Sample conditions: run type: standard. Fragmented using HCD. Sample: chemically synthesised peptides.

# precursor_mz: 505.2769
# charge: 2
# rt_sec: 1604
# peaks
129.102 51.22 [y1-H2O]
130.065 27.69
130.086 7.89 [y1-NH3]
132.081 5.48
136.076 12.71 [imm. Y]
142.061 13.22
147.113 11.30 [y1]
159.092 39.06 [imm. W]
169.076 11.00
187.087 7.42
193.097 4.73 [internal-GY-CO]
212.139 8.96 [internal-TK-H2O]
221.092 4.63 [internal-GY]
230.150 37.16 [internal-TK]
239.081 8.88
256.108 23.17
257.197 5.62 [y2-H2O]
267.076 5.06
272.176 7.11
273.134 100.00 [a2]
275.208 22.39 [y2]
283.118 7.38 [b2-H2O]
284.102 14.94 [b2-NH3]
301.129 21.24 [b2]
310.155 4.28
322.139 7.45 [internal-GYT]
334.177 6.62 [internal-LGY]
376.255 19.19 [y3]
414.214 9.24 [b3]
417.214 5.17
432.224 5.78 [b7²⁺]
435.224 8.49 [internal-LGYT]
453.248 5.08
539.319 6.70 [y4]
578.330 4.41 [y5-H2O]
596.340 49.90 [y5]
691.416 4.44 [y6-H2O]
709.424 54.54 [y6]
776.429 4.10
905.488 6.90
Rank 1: NWLGYTKK (prob. 99%)
Formula: C48H72N12O12 | Calculated mass: 1008.5393 Da | Explained intensity: 80% | Bond coverage: 6 of 7